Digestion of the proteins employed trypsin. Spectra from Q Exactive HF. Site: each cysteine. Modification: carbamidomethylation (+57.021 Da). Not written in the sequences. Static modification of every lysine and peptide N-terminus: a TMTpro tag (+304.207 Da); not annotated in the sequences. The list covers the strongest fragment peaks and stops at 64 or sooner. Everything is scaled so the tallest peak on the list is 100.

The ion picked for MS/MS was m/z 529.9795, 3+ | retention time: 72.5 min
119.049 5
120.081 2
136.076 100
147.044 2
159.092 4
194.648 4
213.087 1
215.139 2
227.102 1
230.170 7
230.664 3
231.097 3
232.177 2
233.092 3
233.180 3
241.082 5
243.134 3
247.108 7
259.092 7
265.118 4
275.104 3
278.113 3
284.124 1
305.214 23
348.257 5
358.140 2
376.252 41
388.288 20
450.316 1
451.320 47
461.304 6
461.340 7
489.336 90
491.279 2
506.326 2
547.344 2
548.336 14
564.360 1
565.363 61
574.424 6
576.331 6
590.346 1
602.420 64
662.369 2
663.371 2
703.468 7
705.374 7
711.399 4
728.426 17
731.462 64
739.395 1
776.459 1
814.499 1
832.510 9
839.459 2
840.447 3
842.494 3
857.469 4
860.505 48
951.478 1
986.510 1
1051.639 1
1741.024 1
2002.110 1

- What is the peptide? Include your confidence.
  ALLEEYNK
Confidence: 99%

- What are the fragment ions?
  136.08: immonium Y
489.34: b2+
602.42: b3+
731.46: b4+
565.36: y2+
860.51: b5+
451.32: y1+
376.25: b1+
305.21: tag ion
728.43: y3+
548.34: y2-NH3+
832.51: a5+
703.47: a4+
461.34: a2+
259.09: int(EE)
574.42: a3+
348.26: a1+
241.08: int(EE-H2O)
857.47: y4+
711.40: y3-NH3+
278.11: int(YN)
243.13: int(LE)
842.49: b5-H2O+
231.10: int(EE-CO)
840.45: y4-NH3+
839.46: y4-H2O+
215.14: int(LE-CO)
986.51: y5+